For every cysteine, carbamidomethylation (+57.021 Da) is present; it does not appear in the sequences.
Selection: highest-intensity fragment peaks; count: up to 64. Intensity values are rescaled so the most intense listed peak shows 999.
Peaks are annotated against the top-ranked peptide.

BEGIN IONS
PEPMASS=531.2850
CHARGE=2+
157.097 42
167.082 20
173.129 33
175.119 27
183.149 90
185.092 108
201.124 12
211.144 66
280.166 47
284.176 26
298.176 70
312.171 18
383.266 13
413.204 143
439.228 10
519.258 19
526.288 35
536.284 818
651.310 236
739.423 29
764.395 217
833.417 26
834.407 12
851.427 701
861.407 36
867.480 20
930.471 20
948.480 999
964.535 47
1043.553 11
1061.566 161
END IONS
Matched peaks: y8 (948.480), y4 (536.284), y7 (851.427), y5 (651.310), y6 (764.395), prec (1061.566), internal PSID (413.204), internal PS (185.092), a2 (183.149), b3 (298.176), b2 (211.144), b3-18 (280.166), internal PS-28 (157.097), b5 (526.288), internal SI-28 (173.129), y1 (175.119), y7-18 (833.417), internal PS-18 (167.082), y8-18 (930.471), y4-17 (519.258), internal SI (201.124), y7-17 (834.407), y3 (439.228)
Shortlist:
1. LPSIDPYTR, high, 99%
Modified residues: none
Elemental formula: C48H76N12O15
Mass error: +0.1 ppm
Intensity explained: 95%
Cleavages seen: 7 of 8
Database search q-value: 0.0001
Order not shown by the fragments: Y7-T8

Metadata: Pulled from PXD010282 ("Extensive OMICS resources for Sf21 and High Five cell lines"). Organisms in this study: Spodoptera frugiperda and Trichoplusia ni. Sample conditions: strain: High Five; material: cells; extract: tryptic peptides, high pH reversed-phase prefractionated; method: MaxQuant Andromeda peak list, HCD FTMS. Digestion enzyme: trypsin. The software merged each recognised isotope cluster into one peak at charge 1.